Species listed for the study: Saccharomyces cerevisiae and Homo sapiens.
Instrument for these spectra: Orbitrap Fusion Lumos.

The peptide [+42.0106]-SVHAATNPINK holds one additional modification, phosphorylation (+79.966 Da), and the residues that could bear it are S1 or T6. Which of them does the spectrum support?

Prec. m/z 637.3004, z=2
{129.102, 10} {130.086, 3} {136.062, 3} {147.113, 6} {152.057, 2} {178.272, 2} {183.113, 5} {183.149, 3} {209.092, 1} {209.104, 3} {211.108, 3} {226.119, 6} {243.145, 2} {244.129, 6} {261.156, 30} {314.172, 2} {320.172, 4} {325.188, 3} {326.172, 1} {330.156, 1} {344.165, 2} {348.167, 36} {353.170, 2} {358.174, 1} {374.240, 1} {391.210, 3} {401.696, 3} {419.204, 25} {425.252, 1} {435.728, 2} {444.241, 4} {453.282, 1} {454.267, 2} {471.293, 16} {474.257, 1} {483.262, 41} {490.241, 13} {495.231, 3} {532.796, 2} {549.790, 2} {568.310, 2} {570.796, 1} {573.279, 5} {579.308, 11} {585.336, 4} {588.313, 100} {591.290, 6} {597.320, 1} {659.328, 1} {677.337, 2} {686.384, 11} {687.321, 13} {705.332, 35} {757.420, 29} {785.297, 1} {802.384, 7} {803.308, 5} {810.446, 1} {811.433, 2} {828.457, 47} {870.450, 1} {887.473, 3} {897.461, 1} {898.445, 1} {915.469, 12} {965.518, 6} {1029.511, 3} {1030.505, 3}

S1 bears the modification, and the peptide is [+42.0106]-S[+79.9663]VHAATNPINK. Judged by y9++ at 483.262, y7 at 757.420 and y8 at 828.457, the fit is to S1 and not to T6.

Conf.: confident
Explained peaks: y1-H2O = 129.10 | y1-NH3 = 130.09 | y1 = 147.11 | internal HA = 209.10 | b2-H3PO4 = 211.11 | y2-H2O = 243.15 | y2-NH3 = 244.13 | y2 = 261.16 | internal NPI = 325.19 | b3-H3PO4 = 348.17 | b7-H3PO4++ = 353.17 | internal AATN = 358.17 | y3 = 374.24 | b8-H3PO4++ = 401.70 | b4-H3PO4 = 419.20 | y4-H2O = 453.28 | y4-NH3 = 454.27 | y4 = 471.29 | y9-H2O++ = 474.26 | y9++ = 483.26 | b5-H3PO4 = 490.24 | y10++ = 532.80 | y5-NH3 = 568.31 | y5 = 585.34 | parent-H3PO4++ = 588.31 | b6-H3PO4 = 591.29 | y6 = 686.38 | b7-H3PO4 = 705.33 | y7 = 757.42 | b7-H2O = 785.30 | b8-H3PO4 = 802.38 | b7 = 803.31 | y8-H2O = 810.45 | y8-NH3 = 811.43 | y8 = 828.46 | b9-H3PO4 = 915.47 | y9 = 965.52 | b10-H3PO4 = 1029.51 | b10-H3PO4 13C = 1030.51